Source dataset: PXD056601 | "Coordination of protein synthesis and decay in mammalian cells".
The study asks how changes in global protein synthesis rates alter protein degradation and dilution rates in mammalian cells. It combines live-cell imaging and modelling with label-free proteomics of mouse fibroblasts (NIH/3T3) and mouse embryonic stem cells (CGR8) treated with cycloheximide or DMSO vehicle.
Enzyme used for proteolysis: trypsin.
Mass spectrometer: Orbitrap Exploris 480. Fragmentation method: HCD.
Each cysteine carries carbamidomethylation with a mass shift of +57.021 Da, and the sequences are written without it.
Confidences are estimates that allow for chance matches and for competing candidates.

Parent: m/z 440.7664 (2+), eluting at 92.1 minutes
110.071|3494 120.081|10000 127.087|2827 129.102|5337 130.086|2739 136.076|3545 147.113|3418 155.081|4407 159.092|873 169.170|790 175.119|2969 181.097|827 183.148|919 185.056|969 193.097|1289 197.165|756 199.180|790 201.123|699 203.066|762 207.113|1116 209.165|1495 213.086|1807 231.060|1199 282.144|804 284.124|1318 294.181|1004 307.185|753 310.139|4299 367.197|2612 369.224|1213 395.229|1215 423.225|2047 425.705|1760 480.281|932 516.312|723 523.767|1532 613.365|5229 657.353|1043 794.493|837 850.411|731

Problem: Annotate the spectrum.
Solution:
| m/z | ion |
|---|---|
| 127.09 | a2 |
| 155.08 | b2 |
| 175.12 | y1 |
| 307.19 | y5++ |
| 516.31 | y4 |
| 613.37 | y5 |

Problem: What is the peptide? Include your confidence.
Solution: GPLPLLDR, probability 98%

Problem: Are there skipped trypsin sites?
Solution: Count: 0.